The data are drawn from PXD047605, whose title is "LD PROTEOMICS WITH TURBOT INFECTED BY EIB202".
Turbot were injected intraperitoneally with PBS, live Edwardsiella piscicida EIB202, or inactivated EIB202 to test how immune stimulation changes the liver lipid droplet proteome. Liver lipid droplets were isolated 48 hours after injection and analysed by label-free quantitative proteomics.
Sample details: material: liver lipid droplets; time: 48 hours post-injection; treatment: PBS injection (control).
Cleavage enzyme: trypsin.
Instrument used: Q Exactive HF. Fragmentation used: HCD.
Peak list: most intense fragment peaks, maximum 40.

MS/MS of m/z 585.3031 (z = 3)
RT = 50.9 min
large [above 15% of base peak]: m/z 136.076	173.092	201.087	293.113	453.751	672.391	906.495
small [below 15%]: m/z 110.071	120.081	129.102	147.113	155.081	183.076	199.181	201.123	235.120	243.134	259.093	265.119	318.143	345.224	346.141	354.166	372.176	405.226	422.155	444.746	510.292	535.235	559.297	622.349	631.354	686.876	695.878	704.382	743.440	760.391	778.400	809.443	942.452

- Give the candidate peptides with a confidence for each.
  EAYEELIPHIFAGHK
Chance of being right: 99%

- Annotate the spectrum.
  110.07: H immonium
120.08: F immonium
129.10: y1-H2O
136.08: Y immonium
147.11: y1
173.09: a2
183.08: b2-H2O
201.09: b2
235.12: internal PH
243.13: internal EL
259.09: internal EE
265.12: internal YE-CO
293.11: internal YE
346.14: b3-H2O
354.17: internal EEL-H2O
372.18: internal EEL
405.23: y7 2+
422.16: internal YEE
453.75: y8 2+
510.29: y9 2+
559.30: y5
622.35: y11-H2O 2+
631.35: y11 2+
686.88: y12-H2O 2+
695.88: y12 2+
809.44: y7
906.50: y8

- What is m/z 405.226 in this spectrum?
  Identity of m/z 405.226: y7 2+ - the last 7 residues (HIFAGHK), charge 2+.